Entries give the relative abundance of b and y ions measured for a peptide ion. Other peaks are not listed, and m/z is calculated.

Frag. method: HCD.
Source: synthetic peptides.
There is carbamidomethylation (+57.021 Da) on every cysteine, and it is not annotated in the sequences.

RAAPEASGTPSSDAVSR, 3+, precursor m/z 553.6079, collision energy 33
175.119 16 y1
198.621 3 b4++
262.151 4 y2
263.143 3 b5++
298.661 3 b6++
299.183 11 b3
361.219 4 y3
409.704 41 y8++
421.212 6 b9++
432.257 21 y4
525.278 36 b5
547.283 10 y5
596.315 30 b6
634.315 27 y6
683.347 18 b7
721.348 44 y7
740.369 37 b8
818.400 100 y8
841.416 30 b9
919.448 5 y9
976.469 3 y10

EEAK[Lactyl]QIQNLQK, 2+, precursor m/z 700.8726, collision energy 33
147.113 53 y1
259.092 32 b2
275.171 30 y2
330.130 8 b3
372.224 29 y6++
388.255 25 y3
502.298 51 y4
530.246 8 b4
536.311 10 y8++
630.357 56 y5
636.351 31 y10++
658.304 6 b5
743.441 100 y6
771.388 3 b6
871.500 98 y7
1071.616 32 y8
1126.574 2 b9
1142.653 34 y9
1254.632 15 b10

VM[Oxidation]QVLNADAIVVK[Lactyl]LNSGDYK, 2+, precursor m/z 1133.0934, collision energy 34
147.113 15 y1
247.111 40 b2
310.176 25 y2
375.170 100 b3
474.238 23 b4
482.225 15 y4
569.257 17 y5
683.299 17 y6
796.384 32 y7
996.500 44 y8
1095.568 27 y9
1194.636 34 y10
1378.758 12 y12
1493.785 13 y13

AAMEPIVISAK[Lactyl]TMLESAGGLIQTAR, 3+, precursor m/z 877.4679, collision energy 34
143.081 13 b2
175.119 100 y1
246.156 31 y2
403.165 12 b4
588.346 14 y5
758.452 11 y7
815.473 52 y8
824.440 11 y15++
886.510 28 y9
973.543 28 y10
1102.585 23 y11

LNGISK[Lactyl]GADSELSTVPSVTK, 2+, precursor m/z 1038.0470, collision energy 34
147.113 8 y1
228.134 22 b2
248.160 12 y2
285.156 48 b3
347.229 4 y3
398.240 5 b4
531.314 100 y5
630.382 6 y6
731.430 6 y7
818.462 10 y8
931.546 5 y9
1144.548 12 b11
1147.620 9 y11
1262.647 6 y12
1390.706 14 y14
1677.854 5 y16

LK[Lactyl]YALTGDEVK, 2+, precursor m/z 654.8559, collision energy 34
147.113 8 y1
246.181 9 y2
314.207 56 b2
375.224 7 y3
477.271 11 b3
490.251 5 y4
547.272 18 y5
548.308 5 b4
598.314 3 y10++
648.320 31 y6
761.404 27 y7
832.441 43 y8
995.504 100 y9
1195.620 7 y10

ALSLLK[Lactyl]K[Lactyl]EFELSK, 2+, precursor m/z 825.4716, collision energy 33
147.113 36 y1
185.128 43 b2
234.145 43 y2
272.160 48 b3
347.229 25 y3
385.245 23 b4
476.271 20 y4
498.329 7 b5
576.811 15 y8++
623.340 32 y5
633.353 11 y9++
698.445 6 b6
752.383 41 y6
952.499 86 y7
1152.615 100 y8
1265.699 63 y9
1378.783 16 y10
1465.815 26 y11

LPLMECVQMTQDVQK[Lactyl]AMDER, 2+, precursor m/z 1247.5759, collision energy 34
175.119 34 y1
211.144 100 b2
304.162 94 y2
324.228 29 b3
419.188 14 y3
550.229 14 y4
584.311 12 b5
621.266 26 y5
821.382 22 y6
1048.509 30 y8
1163.536 16 y9
1291.595 20 y10
1392.642 24 y11
1523.683 16 y12

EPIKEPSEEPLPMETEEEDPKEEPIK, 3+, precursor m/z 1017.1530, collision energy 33
147.113 17 y1
227.103 14 b2
357.250 22 y3
420.745 17 y7++
468.282 21 b4
486.292 10 y4
597.324 16 b5
615.335 8 y5
694.377 7 b6
722.346 8 y12++
840.483 100 y7
852.388 11 y14++
900.914 43 y15++
910.452 11 b8
955.509 10 y8
1039.494 10 b9
1084.552 18 y9
1213.595 15 y10
1249.631 13 b11
1342.637 11 y11
1443.685 20 y12
1572.728 9 y13
1800.821 26 y15

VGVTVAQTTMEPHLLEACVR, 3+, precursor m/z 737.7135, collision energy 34
157.097 16 b2
175.119 22 y1
256.166 12 b3
274.187 3 y2
357.213 22 b4
434.218 5 y3
456.282 3 b5
499.266 8 y8++
505.255 14 y4
547.792 26 y9++
634.298 18 y5
677.834 3 y11++
728.358 7 y12++
747.382 31 y6
778.882 13 y13++
842.911 6 y14++
860.466 26 y7
878.429 14 y15++
927.964 3 y16++
978.487 5 y17++
997.525 8 y8
1094.578 100 y9
1223.620 21 y10
1354.661 15 y11
1455.708 13 y12
1556.756 9 y13
1684.815 2 y14

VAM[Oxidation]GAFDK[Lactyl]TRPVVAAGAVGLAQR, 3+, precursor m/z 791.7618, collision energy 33
171.113 12 b2
175.119 5 y1
303.178 1 y2
318.148 5 b3
322.198 1 y6++
374.215 3 y3
375.170 3 b4
446.207 4 b5
487.299 2 y4
544.320 15 y5
583.287 1 b10++
593.275 1 b6
631.814 1 b11++
643.389 8 y6
681.348 3 b12++
682.910 6 y14++
714.426 4 y7
733.434 11 y15++
771.447 17 y8
833.492 25 y16++
842.484 12 y9
891.005 34 y17++
913.521 16 y10
964.539 71 y18++
1000.058 22 y19++
1012.590 7 y11
1028.568 100 y20++
1102.086 13 y21++
1111.658 1 y12
1137.605 5 y22++
1165.567 2 b10
1208.711 15 y13

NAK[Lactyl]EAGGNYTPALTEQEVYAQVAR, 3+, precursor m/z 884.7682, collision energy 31
175.119 100 y1
186.087 40 b2
246.156 24 y2
386.203 39 b3
473.283 39 y4
489.220 24 b9++
515.246 5 b4
532.280 7 y9++
539.744 24 b10++
544.320 33 y5
586.283 30 b5
680.331 26 b13++
707.383 75 y6
787.912 21 y14++
806.452 42 y7
814.369 17 b8
838.436 52 y15++
935.495 14 y8
1063.553 46 y9
1078.480 17 b10
1192.596 11 y10
1269.627 4 y23++
1293.643 47 y11
1359.654 59 b13
1574.817 30 y14

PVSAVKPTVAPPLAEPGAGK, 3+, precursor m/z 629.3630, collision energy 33
147.113 13 y1
197.128 24 b2
204.134 10 y2
275.171 4 y3
284.160 10 b3
315.166 1 y7++
332.193 3 y4
340.211 1 b7++
355.198 21 b4
390.734 1 b8++
420.235 27 y9++
429.246 72 y5
440.269 2 b9++
454.266 20 b5
468.761 100 y10++
475.787 5 b10++
524.313 4 b11++
558.288 8 y6
582.361 6 b6
629.325 31 y7
629.382 4 b13++
652.864 1 y14++
679.414 3 b7
716.912 3 y15++
742.409 13 y8
780.461 4 b8
839.462 63 y9
845.480 6 y18++
879.530 8 b9
895.015 2 y19++
936.515 65 y10
950.567 25 b10
1007.552 9 y11
1106.620 1 y12
1207.668 2 y13
1304.721 18 y14